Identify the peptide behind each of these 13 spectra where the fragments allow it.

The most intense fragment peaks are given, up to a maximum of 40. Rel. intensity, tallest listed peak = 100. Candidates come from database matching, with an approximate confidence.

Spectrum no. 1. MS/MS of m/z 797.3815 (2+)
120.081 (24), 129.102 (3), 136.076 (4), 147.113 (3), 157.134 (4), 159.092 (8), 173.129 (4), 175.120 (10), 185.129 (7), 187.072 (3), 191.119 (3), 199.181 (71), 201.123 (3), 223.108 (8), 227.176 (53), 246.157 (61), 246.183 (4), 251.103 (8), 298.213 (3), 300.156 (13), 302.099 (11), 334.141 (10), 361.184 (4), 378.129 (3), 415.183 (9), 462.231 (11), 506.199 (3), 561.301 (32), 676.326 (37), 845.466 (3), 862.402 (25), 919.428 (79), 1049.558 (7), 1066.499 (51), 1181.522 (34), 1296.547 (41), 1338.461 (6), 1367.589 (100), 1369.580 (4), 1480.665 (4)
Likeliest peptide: ILADDFGWDVTDAR
Estimated confidence: very strong
Competing matches: none
Fragment matches:
175.120: y1
246.157: y2
361.184: y3
462.231: y4
561.301: y5
676.326: y6
862.402: y7
919.428: y8
1066.499: y9
1181.522: y10
1296.547: y11
1367.589: y12
1480.665: y13
227.176: b2
298.213: b3
199.181: a2
157.134: int. LA-CO
173.129: int. VT-CO
185.129: int. LA
187.072: int. AD
201.123: int. VT
300.156: int. LAD
302.099: int. ADD
378.129: int. DDF
415.183: int. LADD
120.081: F immonium
159.092: W immonium

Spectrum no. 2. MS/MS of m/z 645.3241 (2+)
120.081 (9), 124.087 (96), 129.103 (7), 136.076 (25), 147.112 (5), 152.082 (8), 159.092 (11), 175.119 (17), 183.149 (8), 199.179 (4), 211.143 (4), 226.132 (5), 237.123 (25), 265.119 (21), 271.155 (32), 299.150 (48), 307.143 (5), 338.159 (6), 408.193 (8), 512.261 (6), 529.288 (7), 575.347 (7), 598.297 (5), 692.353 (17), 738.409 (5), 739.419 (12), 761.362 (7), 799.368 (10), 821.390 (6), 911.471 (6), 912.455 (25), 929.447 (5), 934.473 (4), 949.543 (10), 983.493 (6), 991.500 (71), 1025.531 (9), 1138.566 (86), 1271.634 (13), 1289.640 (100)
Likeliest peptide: TYIIEYVTC(cam)K
Estimated confidence: very strong
Competing matches: none
Fragment matches:
147.112: y1
307.143: y2
408.193: y3
799.368: y6
912.455: y7
1025.531: y8
265.119: b2
983.493: b8
129.103: y1-H2O
237.123: a2
1289.640: p
136.076: Y immonium

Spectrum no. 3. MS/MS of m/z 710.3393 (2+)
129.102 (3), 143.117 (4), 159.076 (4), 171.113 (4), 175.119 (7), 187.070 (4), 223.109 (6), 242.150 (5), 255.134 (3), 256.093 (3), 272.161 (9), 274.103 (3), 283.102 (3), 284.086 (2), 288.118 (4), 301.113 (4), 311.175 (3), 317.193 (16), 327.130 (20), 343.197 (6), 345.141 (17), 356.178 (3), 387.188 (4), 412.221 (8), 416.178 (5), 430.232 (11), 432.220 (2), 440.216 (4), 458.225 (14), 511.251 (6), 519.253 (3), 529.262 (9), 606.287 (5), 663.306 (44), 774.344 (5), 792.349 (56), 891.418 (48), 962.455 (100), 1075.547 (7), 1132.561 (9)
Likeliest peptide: ADTGIAVEGSSDAAR
Estimated confidence: very strong
Competing matches: none
Fragment matches:
175.119: y1
317.193: y3
432.220: y4
519.253: y5
606.287: y6
663.306: y7
792.349: y8
891.418: y9
962.455: y10
1075.547: y11
1132.561: y12
187.070: b2
288.118: b3
345.141: b4
458.225: b5
529.262: b6
774.344: y8-H2O
327.130: b4-H2O
440.216: b5-H2O
511.251: b6-H2O
159.076: a2
430.232: a5
143.117: int. GI-CO
171.113: int. GI
242.150: int. GIA
256.093: int. DTG-H2O
272.161: int. TGI
274.103: int. DTG
343.197: int. TGIA
387.188: int. DTGI

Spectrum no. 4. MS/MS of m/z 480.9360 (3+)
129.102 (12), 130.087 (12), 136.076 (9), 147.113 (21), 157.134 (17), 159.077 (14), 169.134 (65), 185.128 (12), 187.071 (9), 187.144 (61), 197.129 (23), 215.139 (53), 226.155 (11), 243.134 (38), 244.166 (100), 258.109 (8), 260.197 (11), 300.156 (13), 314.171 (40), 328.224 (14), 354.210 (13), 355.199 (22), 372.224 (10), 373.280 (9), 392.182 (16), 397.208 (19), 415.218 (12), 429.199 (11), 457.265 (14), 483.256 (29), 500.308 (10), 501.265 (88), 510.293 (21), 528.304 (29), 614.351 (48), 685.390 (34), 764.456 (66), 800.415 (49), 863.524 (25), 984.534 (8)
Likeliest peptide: TLLEAIDAIEQPK
Estimated confidence: very strong
Competing matches: none
Fragment matches:
147.113: y1
244.166: y2
372.224: y3
501.265: y4
614.351: y5
685.390: y6
800.415: y7
984.534: y9
215.139: b2
328.224: b3
457.265: b4
528.304: b5
129.102: y1-H2O
130.087: y1-NH3
226.155: y2-H2O
355.199: y3-NH3
483.256: y4-H2O
197.129: b2-H2O
510.293: b5-H2O
187.144: a2
500.308: a5
157.134: int. AI-CO
159.077: int. DA-CO
185.128: int. AI
187.071: int. DA
243.134: int. LE
258.109: int. EQ
300.156: int. AID
314.171: int. LEA
429.199: int. EAID

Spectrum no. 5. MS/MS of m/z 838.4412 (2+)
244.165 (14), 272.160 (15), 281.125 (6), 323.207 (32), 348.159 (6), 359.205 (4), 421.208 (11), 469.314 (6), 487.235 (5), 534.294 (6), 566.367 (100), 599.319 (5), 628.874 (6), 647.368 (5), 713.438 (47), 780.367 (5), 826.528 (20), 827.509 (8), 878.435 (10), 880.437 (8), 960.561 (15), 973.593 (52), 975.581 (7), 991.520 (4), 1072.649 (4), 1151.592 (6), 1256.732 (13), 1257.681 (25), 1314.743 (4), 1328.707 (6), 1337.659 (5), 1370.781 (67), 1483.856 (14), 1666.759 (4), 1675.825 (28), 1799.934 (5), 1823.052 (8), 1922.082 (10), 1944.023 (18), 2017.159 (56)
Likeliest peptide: M(ox)SLAPEVDLDSLITR
Estimated confidence: weak
Competing matches: NGRLAQRTC(cam)SLFPR - very weak
More than one sequence is compatible with the scan.
Fragment matches, taking the likeliest candidate:
1257.681: y11
1328.707: y12
348.159: b3

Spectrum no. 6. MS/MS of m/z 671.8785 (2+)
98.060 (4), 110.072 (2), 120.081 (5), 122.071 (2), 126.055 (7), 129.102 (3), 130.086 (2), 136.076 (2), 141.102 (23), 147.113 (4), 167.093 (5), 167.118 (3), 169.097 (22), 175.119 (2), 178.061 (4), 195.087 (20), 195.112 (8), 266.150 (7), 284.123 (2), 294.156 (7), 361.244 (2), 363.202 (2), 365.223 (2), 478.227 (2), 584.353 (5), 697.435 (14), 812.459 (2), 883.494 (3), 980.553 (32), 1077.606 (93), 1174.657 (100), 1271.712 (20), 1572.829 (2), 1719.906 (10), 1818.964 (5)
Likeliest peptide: APPPPADLPLAQR
Estimated confidence: very strong
Competing matches: none
Fragment matches:
175.119: y1
584.353: y5
697.435: y6
812.459: y7
883.494: y8
980.553: y9
1077.606: y10
1174.657: y11
1271.712: y12
169.097: b2
266.150: b3
363.202: b4
141.102: a2
167.118: int. PP-CO
195.112: int. PP
284.123: int. PAD
478.227: int. PPPAD

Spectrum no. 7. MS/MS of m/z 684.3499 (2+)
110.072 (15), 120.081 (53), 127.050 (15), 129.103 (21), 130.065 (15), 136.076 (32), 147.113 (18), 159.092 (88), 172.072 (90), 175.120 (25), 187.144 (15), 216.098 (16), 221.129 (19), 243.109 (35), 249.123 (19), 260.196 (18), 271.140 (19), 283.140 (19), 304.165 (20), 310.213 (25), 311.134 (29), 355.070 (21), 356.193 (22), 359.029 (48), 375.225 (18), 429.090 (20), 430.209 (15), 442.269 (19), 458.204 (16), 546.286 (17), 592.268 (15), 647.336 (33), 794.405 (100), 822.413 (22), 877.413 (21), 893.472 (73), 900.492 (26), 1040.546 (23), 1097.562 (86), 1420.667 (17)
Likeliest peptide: GNVGFVFTNGDLK
Estimated confidence: very strong
Competing matches: none
Fragment matches:
147.113: y1
260.196: y2
375.225: y3
546.286: y5
647.336: y6
794.405: y7
893.472: y8
1040.546: y9
1097.562: y10
172.072: b2
271.140: b3
822.413: b8
129.103: y1-H2O
311.134: b4-NH3
458.204: b5-NH3
216.098: int. TN
221.129: int. FT-CO
249.123: int. FT
304.165: int. VGF
120.081: F immonium

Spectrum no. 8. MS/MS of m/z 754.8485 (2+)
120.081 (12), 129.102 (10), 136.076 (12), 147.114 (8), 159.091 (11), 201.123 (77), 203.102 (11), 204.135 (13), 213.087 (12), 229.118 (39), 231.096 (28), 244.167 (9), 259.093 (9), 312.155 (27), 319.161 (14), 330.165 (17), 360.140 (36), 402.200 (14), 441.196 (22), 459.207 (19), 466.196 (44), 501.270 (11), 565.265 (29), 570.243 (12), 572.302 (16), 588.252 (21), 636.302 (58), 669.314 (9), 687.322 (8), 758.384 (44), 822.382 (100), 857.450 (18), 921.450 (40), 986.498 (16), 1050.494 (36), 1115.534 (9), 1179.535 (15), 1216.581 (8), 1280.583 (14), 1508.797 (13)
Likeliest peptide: DLTEEVWAVM(ox)DGK
Estimated confidence: very strong
Competing matches: none
Fragment matches:
147.114: y1
204.135: y2
319.161: y3
466.196: y4
565.265: y5
636.302: y6
822.382: y7
921.450: y8
1050.494: y9
1179.535: y10
1280.583: y11
229.118: b2
330.165: b3
459.207: b4
588.252: b5
687.322: b6
129.102: y1-H2O
402.200: y4-CH4SO
501.270: y5-CH4SO
572.302: y6-CH4SO
758.384: y7-CH4SO
857.450: y8-CH4SO
986.498: y9-CH4SO
1115.534: y10-CH4SO
1216.581: y11-CH4SO
312.155: b3-H2O
441.196: b4-H2O
570.243: b5-H2O
669.314: b6-H2O
201.123: a2
203.102: int. TE-CO
213.087: int. TE-H2O
231.096: int. TE
259.093: int. EE
360.140: int. TEE
159.091: W immonium

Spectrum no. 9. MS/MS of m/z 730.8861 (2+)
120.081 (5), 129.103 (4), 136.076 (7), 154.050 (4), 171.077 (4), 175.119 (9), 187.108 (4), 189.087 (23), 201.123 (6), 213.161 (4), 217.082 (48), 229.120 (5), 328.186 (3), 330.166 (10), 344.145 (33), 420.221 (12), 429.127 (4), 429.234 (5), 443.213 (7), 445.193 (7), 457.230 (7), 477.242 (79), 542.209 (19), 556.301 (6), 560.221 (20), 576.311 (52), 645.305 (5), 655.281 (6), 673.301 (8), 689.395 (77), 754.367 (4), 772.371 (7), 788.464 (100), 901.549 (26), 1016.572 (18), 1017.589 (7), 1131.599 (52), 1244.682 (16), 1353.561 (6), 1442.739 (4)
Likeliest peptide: SEIDDIVLVGGSTR
Estimated confidence: very strong
Competing matches: none
Fragment matches:
175.119: y1
420.221: y4
477.242: y5
576.311: y6
689.395: y7
788.464: y8
901.549: y9
1016.572: y10
1131.599: y11
1244.682: y12
217.082: b2
330.166: b3
445.193: b4
560.221: b5
673.301: b6
772.371: b7
542.209: b5-H2O
754.367: b7-H2O
189.087: a2
645.305: a6
201.123: int. ID-CO
213.161: int. IV
229.120: int. ID
328.186: int. DIV
344.145: int. IDD
443.213: int. DDIV
457.230: int. IDDI

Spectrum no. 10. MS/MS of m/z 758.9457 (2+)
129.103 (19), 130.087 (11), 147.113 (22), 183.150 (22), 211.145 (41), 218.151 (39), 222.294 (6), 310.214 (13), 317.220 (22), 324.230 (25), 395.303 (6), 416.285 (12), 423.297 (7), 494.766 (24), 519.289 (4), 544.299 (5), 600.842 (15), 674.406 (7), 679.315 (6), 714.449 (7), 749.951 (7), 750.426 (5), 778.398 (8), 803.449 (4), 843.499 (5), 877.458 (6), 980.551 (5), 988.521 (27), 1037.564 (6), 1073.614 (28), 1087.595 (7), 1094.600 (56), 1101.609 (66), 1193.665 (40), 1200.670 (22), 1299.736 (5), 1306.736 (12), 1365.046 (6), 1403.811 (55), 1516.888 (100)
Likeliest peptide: LPLVGGHEGAGIVVAK
Estimated confidence: very strong
Competing matches: none
Fragment matches:
147.113: y1
218.151: y2
317.220: y3
416.285: y4
714.449: y8
843.499: y9
980.551: y10
1037.564: y11
519.289: y11++
1094.600: y12
1193.665: y13
1306.736: y14
1403.811: y15
211.145: b2
324.230: b3
423.297: b4
674.406: b7
803.449: b8
988.521: b11
494.766: b11++
1101.609: b12
1200.670: b13
600.842: b13++
1299.736: b14
129.103: y1-H2O
130.087: y1-NH3
183.150: a2
395.303: a4
1073.614: a12
749.951: p-H2O++
750.426: p-NH3++
1516.888: p
310.214: int. PLV

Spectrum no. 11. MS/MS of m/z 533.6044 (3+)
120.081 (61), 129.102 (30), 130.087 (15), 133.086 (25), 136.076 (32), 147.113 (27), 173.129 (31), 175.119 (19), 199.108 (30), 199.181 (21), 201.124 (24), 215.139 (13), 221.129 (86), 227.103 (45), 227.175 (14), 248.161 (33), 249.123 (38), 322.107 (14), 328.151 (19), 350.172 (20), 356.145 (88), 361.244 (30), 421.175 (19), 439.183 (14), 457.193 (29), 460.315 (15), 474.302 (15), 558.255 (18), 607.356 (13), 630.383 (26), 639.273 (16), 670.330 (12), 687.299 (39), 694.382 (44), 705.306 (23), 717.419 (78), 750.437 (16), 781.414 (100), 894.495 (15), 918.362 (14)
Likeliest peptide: TFTPEEISSM(ox)VLTK
Estimated confidence: very strong
Competing matches: none
Fragment matches:
147.113: y1
248.161: y2
361.244: y3
460.315: y4
607.356: y5
694.382: y6
781.414: y7
894.495: y8
249.123: b2
350.172: b3
705.306: b6
129.102: y1-H2O
130.087: y1-NH3
630.383: y6-CH4SO
717.419: y7-CH4SO
558.255: b5-H2O
687.299: b6-H2O
221.129: a2
173.129: int. IS-CO
199.108: int. TP
201.124: int. IS
215.139: int. LT
227.103: int. PE
322.107: int. SSM(ox)
328.151: int. TPE
356.145: int. PEE
421.175: int. SSM(ox)V
457.193: int. TPEE
120.081: F immonium

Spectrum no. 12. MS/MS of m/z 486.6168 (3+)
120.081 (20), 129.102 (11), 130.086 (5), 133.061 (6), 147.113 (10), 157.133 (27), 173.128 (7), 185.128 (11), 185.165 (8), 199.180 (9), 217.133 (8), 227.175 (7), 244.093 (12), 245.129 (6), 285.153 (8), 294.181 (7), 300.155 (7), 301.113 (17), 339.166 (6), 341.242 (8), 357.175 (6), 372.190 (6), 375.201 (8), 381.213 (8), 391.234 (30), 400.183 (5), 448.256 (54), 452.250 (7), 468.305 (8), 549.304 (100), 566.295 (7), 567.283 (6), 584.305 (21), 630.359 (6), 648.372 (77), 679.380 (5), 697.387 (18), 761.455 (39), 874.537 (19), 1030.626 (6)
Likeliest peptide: ALDQGVLLVTGPFK
Estimated confidence: very strong
Competing matches: none
Fragment matches:
147.113: y1
294.181: y2
391.234: y3
448.256: y4
549.304: y5
648.372: y6
761.455: y7
874.537: y8
1030.626: y10
185.128: b2
300.155: b3
584.305: b6
697.387: b7
129.102: y1-H2O
130.086: y1-NH3
630.359: y6-H2O
566.295: b6-H2O
567.283: b6-NH3
679.380: b7-H2O
157.133: a2
199.180: int. LL-CO
217.133: int. PF-CO
227.175: int. LL
244.093: int. DQ
245.129: int. PF
285.153: int. QGV
301.113: int. DQG
357.175: int. LDQ
400.183: int. DQGV
120.081: F immonium

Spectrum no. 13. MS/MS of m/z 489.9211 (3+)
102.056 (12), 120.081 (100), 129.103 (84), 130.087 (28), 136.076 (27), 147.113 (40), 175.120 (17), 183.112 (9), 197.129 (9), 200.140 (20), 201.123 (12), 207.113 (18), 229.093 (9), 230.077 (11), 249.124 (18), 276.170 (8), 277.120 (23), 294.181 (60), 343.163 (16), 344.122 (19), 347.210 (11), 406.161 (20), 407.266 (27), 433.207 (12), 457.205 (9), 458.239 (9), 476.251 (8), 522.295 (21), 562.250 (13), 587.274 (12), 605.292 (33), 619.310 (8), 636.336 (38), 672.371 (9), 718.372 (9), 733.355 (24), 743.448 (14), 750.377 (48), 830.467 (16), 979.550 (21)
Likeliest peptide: AKFEELNNDLFK
Estimated confidence: very strong
Competing matches: none
Fragment matches:
147.113: y1
294.181: y2
407.266: y3
522.295: y4
636.336: y5
750.377: y6
200.140: b2
347.210: b3
476.251: b4
605.292: b5
718.372: b6
129.103: y1-H2O
130.087: y1-NH3
276.170: y2-H2O
619.310: y5-NH3
733.355: y6-NH3
183.112: b2-NH3
458.239: b4-H2O
229.093: int. NN
230.077: int. ND
249.124: int. FE-CO
277.120: int. FE
343.163: int. NDL
344.122: int. NND
406.161: int. FEE
457.205: int. LNND
102.056: E immonium
120.081: F immonium

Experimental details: Species of origin: Sordaria macrospora. Mycelium grown 3 d in liquid BMM; anti-TagRFP-T immunoprecipitation on Protein G Dynabeads; SDS-PAGE, lanes cut into 4 pieces, tryptic in-gel digestion, C18 StageTips; nanoLC C18 94 min gradient, Q Exactive HF, top10 HCD DDA; MaxQuant LFQ. Digestion of the proteins employed trypsin. The experiment used Q Exactive HF as its mass spectrometer. Charge deconvolution was applied to those fragments whose charge was readable.